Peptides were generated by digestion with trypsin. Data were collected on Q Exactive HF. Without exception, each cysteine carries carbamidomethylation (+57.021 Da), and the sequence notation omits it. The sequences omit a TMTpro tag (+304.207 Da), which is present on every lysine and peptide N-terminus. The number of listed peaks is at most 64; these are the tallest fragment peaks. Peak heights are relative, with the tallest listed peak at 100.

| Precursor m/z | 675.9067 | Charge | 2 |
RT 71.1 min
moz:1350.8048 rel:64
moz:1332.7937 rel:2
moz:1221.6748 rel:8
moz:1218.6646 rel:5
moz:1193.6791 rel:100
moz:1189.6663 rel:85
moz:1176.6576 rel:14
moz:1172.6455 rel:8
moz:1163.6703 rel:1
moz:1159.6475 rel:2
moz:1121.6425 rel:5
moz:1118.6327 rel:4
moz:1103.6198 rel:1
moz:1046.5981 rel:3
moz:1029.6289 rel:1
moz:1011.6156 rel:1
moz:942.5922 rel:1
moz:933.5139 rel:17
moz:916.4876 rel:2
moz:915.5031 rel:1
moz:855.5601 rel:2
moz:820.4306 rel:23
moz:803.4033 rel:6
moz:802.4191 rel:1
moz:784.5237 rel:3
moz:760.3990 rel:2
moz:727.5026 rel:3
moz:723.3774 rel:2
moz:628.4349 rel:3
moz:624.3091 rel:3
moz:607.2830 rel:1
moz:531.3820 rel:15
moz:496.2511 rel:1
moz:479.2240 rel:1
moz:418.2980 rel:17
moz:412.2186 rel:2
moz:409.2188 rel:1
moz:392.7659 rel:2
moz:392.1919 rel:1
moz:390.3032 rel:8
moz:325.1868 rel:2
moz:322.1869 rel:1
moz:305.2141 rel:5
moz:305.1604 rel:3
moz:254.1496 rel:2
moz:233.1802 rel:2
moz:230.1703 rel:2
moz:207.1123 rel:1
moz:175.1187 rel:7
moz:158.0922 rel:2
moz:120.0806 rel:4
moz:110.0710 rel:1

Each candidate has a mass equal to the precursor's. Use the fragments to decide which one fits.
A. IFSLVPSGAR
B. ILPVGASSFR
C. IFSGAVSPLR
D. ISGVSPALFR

B: ILPVGASSFR. For the b and y ions, the match counts are 3 for A, 16 for B, 3 for C and 5 for D.

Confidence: 99%
Matched peaks: 120.0806 = imm. F, 158.0922 = y1-NH3, 175.1187 = y1, 254.1496 = internal PVG, 305.1604 = y2-NH3, 305.2141 = intact tag, 322.1869 = y2, 325.1868 = internal PVGA, 390.3032 = a1, 392.1919 = y3-NH3, 409.2188 = y3, 412.2186 = internal PVGAS, 418.2980 = b1, 479.2240 = y4-NH3, 496.2511 = y4, 531.3820 = b2, 607.2830 = y6-NH3, 624.3091 = y6, 628.4349 = b3, 723.3774 = y7, 727.5026 = b4, 784.5237 = b5, 802.4191 = y8-H2O, 803.4033 = y8-NH3, 820.4306 = y8, 855.5601 = b6, 915.5031 = y9-H2O, 916.4876 = y9-NH3, 933.5139 = y9, 942.5922 = b7, 1011.6156 = b8-H2O, 1029.6289 = b8, 1350.8048 = precursor